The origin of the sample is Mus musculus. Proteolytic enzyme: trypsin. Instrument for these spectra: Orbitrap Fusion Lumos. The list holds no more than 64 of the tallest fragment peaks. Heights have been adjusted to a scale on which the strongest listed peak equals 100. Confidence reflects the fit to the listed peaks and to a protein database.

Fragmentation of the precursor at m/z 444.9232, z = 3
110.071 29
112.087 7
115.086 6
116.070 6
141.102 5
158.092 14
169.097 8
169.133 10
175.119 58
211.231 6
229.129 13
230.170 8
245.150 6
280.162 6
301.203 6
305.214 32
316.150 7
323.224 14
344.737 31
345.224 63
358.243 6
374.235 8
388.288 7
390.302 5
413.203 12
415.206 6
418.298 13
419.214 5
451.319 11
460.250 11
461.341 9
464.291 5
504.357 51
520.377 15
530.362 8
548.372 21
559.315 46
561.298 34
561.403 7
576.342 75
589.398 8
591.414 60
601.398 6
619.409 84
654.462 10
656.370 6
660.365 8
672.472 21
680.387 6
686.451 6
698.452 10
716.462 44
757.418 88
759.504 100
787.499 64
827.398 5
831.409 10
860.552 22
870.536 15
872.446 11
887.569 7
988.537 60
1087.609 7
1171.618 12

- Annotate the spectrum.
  {"112.087": "imm. R-17", "158.092": "y1-17", "175.119": "y1", "229.129": "y2-17", "280.162": "b2-17^2", "305.214": "intact tag", "316.150": "internal VTD", "345.224": "y3", "413.203": "internal DPVT", "460.250": "y4", "559.315": "b2-17", "561.298": "y5", "576.342": "b2", "656.370": "b3-17", "660.365": "y6", "757.418": "y7", "872.446": "y8", "988.537": "b6", "1087.609": "b7"}

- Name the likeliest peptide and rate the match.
    (tmtpro)-RDPVTDVAR	confident, 99%

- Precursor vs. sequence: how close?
  Calc. m/z 444.9233, error -0.3 ppm.